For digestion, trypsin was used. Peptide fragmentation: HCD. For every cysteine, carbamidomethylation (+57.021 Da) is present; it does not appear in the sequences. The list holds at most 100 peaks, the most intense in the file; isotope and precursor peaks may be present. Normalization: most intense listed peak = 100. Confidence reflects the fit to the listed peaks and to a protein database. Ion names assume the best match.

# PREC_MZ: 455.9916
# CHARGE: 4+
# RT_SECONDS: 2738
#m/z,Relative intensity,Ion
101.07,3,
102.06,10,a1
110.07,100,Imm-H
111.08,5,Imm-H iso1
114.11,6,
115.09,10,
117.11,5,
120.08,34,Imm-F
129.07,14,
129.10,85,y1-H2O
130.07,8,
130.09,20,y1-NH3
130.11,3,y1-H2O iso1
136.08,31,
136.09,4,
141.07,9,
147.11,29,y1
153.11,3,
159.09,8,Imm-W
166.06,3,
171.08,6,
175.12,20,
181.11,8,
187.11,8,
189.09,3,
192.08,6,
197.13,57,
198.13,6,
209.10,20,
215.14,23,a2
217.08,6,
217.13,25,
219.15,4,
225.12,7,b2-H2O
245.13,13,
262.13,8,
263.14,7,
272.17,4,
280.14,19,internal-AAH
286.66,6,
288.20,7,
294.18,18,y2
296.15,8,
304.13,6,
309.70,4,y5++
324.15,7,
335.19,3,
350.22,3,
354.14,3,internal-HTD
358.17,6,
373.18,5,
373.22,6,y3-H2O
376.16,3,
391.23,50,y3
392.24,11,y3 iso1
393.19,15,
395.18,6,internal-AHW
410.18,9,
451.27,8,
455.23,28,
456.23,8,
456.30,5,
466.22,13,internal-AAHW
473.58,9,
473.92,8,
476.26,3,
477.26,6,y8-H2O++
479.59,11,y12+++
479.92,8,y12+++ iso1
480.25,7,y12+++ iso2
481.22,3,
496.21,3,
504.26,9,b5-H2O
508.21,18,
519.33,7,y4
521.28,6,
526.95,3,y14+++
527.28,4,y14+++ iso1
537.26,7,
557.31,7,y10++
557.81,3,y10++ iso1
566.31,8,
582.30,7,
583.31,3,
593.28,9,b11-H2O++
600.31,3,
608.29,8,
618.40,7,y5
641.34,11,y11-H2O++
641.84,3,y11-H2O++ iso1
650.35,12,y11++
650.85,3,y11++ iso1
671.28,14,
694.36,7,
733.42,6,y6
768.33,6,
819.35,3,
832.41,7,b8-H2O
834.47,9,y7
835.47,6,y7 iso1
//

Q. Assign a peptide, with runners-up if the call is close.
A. ELAAHWAAHTDVKPFK - very high, 99%

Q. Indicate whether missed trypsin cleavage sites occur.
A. Zero.

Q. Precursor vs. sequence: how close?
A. Since the calculated m/z is 455.9915, the error works out to +0.2 ppm.